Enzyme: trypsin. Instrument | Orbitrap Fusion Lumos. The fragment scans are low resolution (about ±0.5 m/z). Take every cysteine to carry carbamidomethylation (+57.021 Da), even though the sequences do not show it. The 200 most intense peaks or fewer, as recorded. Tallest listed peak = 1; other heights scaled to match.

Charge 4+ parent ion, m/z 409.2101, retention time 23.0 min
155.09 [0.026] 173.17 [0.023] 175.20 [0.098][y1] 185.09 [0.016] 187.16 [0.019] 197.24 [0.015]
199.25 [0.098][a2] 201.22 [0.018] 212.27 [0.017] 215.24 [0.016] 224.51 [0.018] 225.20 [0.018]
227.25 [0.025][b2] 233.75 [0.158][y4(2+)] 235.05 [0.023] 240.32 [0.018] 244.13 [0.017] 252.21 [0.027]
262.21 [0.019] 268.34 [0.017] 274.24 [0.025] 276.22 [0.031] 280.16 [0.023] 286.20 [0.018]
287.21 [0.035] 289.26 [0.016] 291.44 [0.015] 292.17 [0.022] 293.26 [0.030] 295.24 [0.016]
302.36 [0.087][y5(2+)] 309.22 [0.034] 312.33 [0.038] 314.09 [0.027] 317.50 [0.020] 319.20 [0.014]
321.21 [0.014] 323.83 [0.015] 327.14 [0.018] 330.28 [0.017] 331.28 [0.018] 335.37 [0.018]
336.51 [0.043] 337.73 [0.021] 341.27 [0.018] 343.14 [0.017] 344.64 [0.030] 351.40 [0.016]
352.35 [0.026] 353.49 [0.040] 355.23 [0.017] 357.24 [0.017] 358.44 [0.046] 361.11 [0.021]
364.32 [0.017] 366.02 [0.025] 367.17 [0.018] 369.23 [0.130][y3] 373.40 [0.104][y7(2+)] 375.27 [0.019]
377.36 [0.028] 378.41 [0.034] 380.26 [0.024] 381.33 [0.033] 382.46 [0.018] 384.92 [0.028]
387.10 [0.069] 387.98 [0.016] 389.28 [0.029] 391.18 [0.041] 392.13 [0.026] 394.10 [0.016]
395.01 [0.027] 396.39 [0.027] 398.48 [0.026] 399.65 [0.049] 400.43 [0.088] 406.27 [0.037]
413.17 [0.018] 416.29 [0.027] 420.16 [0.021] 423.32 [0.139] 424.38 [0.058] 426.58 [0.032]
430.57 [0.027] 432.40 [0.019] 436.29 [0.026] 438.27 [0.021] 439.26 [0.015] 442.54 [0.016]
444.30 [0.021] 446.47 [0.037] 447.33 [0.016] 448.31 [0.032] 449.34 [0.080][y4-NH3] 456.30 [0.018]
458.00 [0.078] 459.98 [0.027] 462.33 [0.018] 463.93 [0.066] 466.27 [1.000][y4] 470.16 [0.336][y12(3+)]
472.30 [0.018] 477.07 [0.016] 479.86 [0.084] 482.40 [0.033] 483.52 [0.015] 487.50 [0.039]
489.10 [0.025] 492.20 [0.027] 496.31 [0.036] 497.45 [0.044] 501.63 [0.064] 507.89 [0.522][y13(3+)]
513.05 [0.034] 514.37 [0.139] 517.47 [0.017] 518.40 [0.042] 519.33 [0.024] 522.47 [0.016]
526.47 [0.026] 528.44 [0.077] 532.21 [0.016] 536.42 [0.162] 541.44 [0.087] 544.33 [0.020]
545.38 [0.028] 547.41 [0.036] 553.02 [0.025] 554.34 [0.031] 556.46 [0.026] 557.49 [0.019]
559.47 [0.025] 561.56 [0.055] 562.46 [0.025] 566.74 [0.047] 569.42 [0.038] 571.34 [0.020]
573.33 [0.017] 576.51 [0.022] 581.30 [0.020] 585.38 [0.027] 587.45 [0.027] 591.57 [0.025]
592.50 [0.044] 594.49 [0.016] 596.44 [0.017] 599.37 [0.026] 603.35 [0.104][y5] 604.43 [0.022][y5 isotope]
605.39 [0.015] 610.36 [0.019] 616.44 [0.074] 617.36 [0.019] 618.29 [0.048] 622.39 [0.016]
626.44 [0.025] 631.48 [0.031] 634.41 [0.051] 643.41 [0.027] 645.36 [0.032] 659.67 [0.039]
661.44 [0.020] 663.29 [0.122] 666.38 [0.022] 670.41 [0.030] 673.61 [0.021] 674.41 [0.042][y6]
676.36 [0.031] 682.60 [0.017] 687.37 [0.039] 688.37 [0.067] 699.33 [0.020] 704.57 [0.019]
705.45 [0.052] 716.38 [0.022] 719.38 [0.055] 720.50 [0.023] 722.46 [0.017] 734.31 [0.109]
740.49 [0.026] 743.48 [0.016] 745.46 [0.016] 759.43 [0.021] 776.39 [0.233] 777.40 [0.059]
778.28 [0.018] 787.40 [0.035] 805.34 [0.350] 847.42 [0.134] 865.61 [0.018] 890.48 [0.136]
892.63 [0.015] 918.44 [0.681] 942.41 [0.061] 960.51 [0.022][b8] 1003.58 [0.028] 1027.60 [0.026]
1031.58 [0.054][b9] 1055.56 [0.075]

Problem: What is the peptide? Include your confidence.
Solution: IIERDFDAAHPGHR
P(correct): 0.99

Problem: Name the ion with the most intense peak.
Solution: m/z 466.27 is labelled y4, which refers to the last 4 residues (PGHR), charge 1+.

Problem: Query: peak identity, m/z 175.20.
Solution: Ion y1 is the peak at m/z 175.20: the last residue (R), charge 1+.

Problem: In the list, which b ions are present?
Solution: b2, b8 and b9.

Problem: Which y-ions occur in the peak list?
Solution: y1, y3, y4, y5, y6, y7, y12 and y13.